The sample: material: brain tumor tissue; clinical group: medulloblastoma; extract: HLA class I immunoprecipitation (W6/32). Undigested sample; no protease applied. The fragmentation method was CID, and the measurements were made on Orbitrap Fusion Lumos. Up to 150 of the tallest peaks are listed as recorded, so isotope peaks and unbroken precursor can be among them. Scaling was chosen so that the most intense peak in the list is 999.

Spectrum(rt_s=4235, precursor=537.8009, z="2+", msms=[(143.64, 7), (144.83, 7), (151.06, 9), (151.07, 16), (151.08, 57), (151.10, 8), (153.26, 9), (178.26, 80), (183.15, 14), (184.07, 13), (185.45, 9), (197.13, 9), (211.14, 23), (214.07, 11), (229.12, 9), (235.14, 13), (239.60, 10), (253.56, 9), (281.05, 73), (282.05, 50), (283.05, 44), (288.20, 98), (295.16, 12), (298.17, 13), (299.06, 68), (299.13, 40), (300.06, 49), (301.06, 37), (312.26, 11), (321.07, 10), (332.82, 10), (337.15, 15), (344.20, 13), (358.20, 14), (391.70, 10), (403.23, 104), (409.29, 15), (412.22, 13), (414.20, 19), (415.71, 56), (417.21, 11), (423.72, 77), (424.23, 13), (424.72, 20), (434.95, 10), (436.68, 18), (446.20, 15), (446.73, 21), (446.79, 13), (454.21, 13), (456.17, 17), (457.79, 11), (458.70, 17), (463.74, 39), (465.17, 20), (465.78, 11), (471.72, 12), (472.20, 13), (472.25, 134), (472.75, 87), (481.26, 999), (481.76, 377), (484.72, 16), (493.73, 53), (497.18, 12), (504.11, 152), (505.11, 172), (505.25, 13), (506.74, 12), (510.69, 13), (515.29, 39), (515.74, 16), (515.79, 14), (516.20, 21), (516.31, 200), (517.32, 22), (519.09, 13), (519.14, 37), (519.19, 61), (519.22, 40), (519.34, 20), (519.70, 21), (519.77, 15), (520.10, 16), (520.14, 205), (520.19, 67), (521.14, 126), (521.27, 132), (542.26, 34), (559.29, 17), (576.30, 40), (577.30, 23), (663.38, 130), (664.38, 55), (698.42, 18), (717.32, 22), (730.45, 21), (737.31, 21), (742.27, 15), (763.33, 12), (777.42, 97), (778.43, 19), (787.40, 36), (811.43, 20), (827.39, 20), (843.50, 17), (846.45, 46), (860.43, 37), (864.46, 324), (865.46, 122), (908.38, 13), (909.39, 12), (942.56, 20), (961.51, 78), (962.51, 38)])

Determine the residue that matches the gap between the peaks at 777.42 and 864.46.
The separation is 87.04, consistent with serine (S) at residue mass 87.03.

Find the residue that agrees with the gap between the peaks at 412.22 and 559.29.
The residue matching the gap of 147.07 is phenylalanine (F), residue mass 147.07.

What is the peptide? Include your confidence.
  LPSNFLDRL [0.99]

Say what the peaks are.
183.15 a2, 211.14 b2, 229.12 int(LD), 288.20 y2, 298.17 b3, 299.13 int(PSN), 403.23 y3, 412.22 b4, 423.72 y7-H2O++, 424.23 y7-H2O++ iso1, 446.20 int(PSNF), 463.74 b8-NH3++, 472.25 b8++, 472.75 y8-NH3++, 481.26 y8++, 481.76 y8++ iso1, 516.31 y4, 517.32 y4 iso1, 542.26 b5-NH3, 559.29 b5, 663.38 y5, 664.38 y5 iso1, 777.42 y6, 778.43 y6 iso1, 787.40 b7, 846.45 y7-H2O, 864.46 y7, 865.46 y7 iso1, 961.51 y8, 962.51 y8 iso1

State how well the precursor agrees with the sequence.
We calculate m/z 537.8007, so the error is +0.3 ppm.

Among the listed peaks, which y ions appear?
y2, y3, y4, y5, y6, y7 and y8.

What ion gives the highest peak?
Identity of m/z 481.26: y8++ - the last 8 residues (PSNFLDRL), charge 2+.

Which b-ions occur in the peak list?
b2, b3, b4, b5, b7 and b8.